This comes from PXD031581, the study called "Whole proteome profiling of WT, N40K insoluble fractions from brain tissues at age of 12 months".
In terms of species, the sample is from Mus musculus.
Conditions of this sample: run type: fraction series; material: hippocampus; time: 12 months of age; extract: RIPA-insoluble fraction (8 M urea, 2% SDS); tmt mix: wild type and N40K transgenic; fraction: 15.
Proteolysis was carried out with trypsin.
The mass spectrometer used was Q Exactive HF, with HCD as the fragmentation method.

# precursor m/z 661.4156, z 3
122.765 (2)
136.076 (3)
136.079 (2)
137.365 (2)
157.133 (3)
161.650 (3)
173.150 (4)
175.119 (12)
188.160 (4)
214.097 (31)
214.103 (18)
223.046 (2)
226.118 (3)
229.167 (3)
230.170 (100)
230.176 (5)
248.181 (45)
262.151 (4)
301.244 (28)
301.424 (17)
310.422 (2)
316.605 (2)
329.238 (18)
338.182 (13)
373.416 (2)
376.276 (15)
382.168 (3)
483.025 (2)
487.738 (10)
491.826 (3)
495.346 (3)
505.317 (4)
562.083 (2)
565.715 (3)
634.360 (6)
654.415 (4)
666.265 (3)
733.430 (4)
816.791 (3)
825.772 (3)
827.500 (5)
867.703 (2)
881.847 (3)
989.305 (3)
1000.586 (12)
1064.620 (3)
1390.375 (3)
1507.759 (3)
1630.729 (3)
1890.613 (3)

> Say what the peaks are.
{"376.276": "y1", "505.317": "y2", "634.360": "y3", "733.430": "y4", "1000.586": "y7", "827.500": "y11++", "329.238": "b1", "491.826": "b5++", "301.244": "a1", "654.415": "internal-PQAK(+229.16)", "230.170": "whole tag"}

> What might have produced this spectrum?
(+229.16)-VPQAK(+229.16)PVAVEEK(+229.16)
Assignment confidence: very strong

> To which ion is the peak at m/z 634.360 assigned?
m/z 634.360 is y3: the last 3 residues (EEK), charge 1+.